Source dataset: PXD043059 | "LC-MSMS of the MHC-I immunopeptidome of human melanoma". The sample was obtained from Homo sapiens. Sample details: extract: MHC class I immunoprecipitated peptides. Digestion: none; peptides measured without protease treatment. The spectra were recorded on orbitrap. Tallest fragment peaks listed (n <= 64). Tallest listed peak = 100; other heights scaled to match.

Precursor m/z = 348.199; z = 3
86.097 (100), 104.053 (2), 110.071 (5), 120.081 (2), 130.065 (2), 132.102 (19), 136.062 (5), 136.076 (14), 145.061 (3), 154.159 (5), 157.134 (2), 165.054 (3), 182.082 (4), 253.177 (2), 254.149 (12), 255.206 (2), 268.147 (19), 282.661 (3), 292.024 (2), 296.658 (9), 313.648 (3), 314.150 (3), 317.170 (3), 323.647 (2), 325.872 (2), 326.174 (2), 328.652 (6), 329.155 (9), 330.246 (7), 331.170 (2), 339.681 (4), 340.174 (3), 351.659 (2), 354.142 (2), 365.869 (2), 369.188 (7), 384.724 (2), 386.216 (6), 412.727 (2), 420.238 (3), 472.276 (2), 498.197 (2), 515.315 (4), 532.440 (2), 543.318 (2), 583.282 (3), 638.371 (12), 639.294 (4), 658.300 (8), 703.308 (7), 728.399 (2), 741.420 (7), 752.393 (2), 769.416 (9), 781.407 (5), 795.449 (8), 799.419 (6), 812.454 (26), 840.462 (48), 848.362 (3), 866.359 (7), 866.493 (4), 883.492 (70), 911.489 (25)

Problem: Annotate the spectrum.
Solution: 132.102 is y1, 369.188 is b3, 638.371 is b5, 769.416 is b6, 840.462 is b7, 911.489 is b8, 386.216 is y7-H2O++, 752.393 is b6-NH3, 741.420 is a6, 812.454 is a7, 883.492 is a8, 326.174 is internal-PDL, 86.097 is L/I immonium, 104.053 is M immonium

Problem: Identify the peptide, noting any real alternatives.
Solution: RPDLRMAAI
Estimated confidence: 0.95